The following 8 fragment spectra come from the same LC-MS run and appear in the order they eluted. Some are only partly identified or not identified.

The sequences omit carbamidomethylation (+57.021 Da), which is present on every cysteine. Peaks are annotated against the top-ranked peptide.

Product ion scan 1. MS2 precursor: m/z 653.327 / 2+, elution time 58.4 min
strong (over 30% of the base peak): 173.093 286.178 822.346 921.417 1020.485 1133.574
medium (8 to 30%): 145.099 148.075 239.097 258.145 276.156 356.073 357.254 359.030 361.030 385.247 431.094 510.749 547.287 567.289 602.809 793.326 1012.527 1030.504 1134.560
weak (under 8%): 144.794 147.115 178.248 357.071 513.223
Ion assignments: none
Candidate: no peptide assigned

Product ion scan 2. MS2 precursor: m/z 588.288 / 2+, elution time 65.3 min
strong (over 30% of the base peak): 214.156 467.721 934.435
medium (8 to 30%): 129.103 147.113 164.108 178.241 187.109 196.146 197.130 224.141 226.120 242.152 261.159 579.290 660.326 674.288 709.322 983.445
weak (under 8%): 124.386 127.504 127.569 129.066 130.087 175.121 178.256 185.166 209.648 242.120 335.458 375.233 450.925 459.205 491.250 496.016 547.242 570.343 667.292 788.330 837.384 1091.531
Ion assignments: none
Candidate: no peptide assigned

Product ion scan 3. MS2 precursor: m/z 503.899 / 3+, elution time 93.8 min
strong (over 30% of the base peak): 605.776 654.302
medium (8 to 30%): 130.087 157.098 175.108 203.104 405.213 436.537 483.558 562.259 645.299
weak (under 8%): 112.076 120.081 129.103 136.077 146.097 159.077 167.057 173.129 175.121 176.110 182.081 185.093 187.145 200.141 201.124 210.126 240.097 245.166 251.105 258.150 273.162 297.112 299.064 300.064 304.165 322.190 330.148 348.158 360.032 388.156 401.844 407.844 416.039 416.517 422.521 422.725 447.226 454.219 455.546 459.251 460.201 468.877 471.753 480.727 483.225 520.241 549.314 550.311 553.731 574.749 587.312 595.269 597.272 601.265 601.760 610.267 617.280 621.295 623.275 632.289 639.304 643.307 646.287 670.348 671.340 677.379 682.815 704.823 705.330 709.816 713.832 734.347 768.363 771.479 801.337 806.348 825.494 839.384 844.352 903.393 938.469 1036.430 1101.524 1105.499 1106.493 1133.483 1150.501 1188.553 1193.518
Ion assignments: none
Candidate: no peptide assigned

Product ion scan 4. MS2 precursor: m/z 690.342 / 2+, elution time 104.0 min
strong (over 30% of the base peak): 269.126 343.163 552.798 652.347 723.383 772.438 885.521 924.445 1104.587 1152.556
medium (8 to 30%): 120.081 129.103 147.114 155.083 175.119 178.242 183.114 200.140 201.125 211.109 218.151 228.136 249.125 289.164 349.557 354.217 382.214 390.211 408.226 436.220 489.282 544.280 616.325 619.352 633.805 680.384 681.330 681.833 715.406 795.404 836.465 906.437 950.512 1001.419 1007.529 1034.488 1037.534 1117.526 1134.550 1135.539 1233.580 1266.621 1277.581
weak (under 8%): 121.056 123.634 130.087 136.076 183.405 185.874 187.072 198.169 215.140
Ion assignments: none
Candidate: not identified
Several fragments fit a peptide of similar m/z: FEPGNLAYVTGGR (2+, m/z 690.85): 175.119 is y1; 289.164 is y3; 390.211 is y4; 723.383 is y7; 836.465 is y8; 950.512 is y9; 1007.529 is y10; 1104.587 is y11

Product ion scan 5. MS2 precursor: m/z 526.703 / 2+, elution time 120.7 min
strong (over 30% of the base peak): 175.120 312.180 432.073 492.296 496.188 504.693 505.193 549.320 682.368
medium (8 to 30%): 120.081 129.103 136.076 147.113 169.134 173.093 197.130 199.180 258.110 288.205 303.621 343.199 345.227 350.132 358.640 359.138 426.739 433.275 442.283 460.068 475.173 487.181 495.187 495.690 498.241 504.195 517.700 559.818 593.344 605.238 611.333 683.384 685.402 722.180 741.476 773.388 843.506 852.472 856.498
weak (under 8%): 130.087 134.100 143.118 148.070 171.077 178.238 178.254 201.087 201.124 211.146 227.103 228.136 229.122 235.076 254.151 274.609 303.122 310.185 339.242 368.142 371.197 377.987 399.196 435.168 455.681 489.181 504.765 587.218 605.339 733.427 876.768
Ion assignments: none
Candidate: none found

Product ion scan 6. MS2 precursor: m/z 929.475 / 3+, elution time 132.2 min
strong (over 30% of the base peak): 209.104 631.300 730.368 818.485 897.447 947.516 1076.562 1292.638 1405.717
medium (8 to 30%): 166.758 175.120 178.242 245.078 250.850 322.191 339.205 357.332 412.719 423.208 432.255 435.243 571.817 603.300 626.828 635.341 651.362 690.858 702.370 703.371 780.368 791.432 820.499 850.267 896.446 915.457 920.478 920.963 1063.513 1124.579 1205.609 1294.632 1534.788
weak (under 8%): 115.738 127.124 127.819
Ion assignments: none
Candidate: no peptide assigned
Several fragments fit a peptide of similar m/z: AHIDGHVPSPLQQLSEEESSIVGTVR (3+, m/z 929.14): 175.120 is y1; 209.104 is b2; 432.255 is y4; 730.368 is b7; 947.516 is y9; 1076.562 is y10; 1124.579 is b11; 1205.609 is y11; 1292.638 is y12; 1405.717 is y13

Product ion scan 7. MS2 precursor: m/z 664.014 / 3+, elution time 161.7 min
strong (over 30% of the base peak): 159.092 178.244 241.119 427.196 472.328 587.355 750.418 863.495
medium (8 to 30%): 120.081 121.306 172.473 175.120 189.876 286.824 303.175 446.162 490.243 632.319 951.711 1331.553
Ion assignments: 175.120 is y1 +R; 472.328 is y4 +LLA; 587.355 is y5 +D; 750.418 is y6 +Y; 120.081 is immonium F
Candidate: QPFQEPTGELLYDLLAR
Est. probability: 90%
Runners-up: nothing close
Bonds covered: 4 of 16
Residues whose order the peaks leave open: Q1-L11, L14-A16

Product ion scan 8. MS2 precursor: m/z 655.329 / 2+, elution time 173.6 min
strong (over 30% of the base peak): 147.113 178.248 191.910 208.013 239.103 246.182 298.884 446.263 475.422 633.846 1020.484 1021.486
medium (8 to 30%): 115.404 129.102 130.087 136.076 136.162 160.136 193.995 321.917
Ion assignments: none
Candidate: unidentified

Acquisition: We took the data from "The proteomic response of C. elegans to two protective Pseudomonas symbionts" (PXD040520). The biological material was derived from Caenorhabditis elegans. The sample: material: whole body; genotype: wild type; treatment: Pseudomonas lurida MYb11; time: 12 h post L4 (young adult); medium: peptone-free medium plates. The protease used was trypsin. Recorded with HCD fragmentation (instrument: Orbitrap Fusion Lumos).